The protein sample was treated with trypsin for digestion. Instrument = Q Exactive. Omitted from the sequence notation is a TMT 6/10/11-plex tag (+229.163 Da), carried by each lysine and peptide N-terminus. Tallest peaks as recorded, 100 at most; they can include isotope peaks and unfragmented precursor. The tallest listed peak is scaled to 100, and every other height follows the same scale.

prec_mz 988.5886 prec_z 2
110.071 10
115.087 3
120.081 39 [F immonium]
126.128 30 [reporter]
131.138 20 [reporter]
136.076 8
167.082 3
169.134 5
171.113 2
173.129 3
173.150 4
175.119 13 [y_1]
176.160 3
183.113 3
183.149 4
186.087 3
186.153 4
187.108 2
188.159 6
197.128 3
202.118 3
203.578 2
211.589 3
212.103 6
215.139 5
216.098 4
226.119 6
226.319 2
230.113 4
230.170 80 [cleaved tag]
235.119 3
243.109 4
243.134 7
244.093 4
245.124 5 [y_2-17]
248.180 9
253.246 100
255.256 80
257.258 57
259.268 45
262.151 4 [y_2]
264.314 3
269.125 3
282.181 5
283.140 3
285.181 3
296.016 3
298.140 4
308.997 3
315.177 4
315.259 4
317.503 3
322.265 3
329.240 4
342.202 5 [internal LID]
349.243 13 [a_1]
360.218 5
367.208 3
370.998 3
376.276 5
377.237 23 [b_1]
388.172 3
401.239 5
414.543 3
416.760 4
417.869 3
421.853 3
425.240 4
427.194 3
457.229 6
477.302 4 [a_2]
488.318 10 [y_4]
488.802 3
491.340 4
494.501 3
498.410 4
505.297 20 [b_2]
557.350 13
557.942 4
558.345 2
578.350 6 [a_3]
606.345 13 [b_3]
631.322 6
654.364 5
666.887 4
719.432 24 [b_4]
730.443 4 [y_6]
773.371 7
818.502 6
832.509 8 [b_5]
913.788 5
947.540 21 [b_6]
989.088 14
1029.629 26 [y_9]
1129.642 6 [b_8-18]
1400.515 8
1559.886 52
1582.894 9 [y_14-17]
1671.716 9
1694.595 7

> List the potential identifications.
FQTLIDLSVIEILSR (confidence 0.99)